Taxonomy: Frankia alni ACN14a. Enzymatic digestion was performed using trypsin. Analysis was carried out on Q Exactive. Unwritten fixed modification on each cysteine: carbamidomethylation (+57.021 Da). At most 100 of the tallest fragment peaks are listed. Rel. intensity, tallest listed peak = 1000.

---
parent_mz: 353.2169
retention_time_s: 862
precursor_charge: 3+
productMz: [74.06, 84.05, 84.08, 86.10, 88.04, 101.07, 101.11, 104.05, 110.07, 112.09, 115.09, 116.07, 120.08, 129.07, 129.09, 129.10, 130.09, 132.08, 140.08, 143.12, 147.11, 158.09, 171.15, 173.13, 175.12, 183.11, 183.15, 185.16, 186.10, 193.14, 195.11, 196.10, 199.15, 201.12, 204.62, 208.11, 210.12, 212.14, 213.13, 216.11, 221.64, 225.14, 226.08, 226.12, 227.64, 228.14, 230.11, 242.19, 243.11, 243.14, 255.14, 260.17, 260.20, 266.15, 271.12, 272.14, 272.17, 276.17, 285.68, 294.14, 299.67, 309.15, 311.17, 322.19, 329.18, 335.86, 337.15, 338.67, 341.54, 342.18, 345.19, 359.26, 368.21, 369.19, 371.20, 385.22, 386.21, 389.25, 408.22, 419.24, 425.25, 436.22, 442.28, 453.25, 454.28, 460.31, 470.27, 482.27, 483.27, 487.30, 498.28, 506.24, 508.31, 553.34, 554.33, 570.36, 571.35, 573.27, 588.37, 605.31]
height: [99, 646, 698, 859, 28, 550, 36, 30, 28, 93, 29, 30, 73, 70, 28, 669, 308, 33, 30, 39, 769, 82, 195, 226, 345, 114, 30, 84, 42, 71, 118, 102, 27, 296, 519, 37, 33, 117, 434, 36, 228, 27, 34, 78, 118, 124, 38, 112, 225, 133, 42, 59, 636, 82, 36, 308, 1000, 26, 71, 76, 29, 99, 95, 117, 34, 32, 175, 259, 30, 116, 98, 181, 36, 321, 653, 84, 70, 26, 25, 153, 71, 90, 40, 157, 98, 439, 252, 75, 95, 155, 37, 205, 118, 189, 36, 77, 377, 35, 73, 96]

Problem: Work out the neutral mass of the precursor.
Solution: 1056.629 Da, i.e. (m/z − 1.00728) × 3.

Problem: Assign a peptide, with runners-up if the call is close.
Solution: KNQVQTVIK (confidence 99%)

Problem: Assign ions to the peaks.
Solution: 86.10: Imm-L/I, 147.11: y1, 84.08: Imm-K-17, 129.10: y1-18, 371.20: b3, 84.05: Imm-Q-17, 260.20: y2, 101.07: Imm-Q, 460.31: y4, 571.35: y5-17, 130.09: y1-17, 470.27: b4, 359.26: y3, 453.25: b4-17, 243.14: b2, 342.18: int(NQV), 242.19: y2-18, 74.06: y1^2, 311.17: int(VQT-18), 226.12: b2-17, 570.36: y5-18, 588.37: y5, 285.68: y5-18^2, 186.10: b3^2, 442.28: a4, 101.11: a1, 329.18: int(VQT), 299.67: b5^2, 225.14: b2-18

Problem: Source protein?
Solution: Translation initiation factor IF-3 (infC, Q0RF98), residues 42 to 50.

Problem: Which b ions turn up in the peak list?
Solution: b2, b3, b4 and b5.

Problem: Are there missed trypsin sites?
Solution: 1; cleavage was missed after K1.

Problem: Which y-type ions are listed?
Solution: y1, y2, y3, y4 and y5.